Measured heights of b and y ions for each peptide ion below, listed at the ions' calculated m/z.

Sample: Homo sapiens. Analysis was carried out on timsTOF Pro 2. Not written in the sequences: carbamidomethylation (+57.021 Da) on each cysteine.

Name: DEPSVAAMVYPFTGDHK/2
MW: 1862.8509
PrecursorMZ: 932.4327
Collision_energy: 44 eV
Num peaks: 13
284.172 646 y2
528.230 735 b5
557.268 999 y5
599.267 458 b6
670.304 664 b7
801.345 494 b8
801.389 787 y7
900.413 811 b9
1063.476 681 b10
1063.521 500 y9
1194.561 359 y10
1336.635 546 y12
1435.704 570 y13

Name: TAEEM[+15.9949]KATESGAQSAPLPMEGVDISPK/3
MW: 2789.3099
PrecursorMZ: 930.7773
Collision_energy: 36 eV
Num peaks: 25
431.177 549 b4
536.771 673 y10^2
559.309 443 y5
611.766 706 b12^2
641.839 999 y12^2
675.796 882 b13^2
677.358 194 y13^2
706.308 373 b6
715.398 424 y7
719.312 494 b14^2
720.874 600 y14^2
754.830 509 b15^2
803.357 527 b16^2
820.422 604 y16^2
844.441 563 y8
859.899 531 b17^2
878.392 340 b8
973.945 702 b19^2
1007.435 128 b9
1072.534 351 y10
1116.512 728 b22^2
1222.526 143 b12
1230.567 531 b24^2
1282.671 417 y12
1508.653 315 b15

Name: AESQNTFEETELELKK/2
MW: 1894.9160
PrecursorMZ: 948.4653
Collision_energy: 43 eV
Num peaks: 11
388.292 518 y3
416.178 919 b4
517.334 588 y4
631.268 486 b6
759.461 545 y6
778.337 556 b7
860.509 999 y7
907.379 326 b8
1118.594 539 y9
1265.662 385 y10
1366.710 539 y11

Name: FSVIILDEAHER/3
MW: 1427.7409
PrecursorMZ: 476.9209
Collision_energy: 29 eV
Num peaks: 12
235.108 719 b2
441.220 834 y3
512.258 777 y4
548.293 662 y9^2
560.344 330 b5
597.828 487 y10^2
641.300 734 y5
641.344 412 y11^2
756.327 892 y6
869.411 698 y7
982.495 333 y8
1095.579 999 y9

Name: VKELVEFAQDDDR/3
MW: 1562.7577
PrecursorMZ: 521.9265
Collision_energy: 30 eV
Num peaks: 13
228.171 414 b2
290.146 312 y2
357.213 572 b3
470.297 999 b4
520.200 692 y4
569.366 440 b5
648.258 824 y5
698.408 333 b6
719.295 636 y6
732.852 743 y12^2
845.477 380 b7
866.364 529 y7
995.406 98 y8

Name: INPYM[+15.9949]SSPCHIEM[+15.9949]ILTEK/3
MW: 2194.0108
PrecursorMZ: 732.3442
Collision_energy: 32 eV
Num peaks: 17
228.134 633 b2
276.155 583 y2
377.203 446 y3
490.287 383 y4
603.371 360 y5
635.286 196 b5
693.841 33 y11^2
722.318 266 b6
737.357 363 y12^2
750.407 426 y6
780.873 306 y13^2
853.373 396 b14^2
854.391 316 y14^2
879.449 276 y7
984.449 999 y16^2
992.533 370 y8
1386.676 543 y11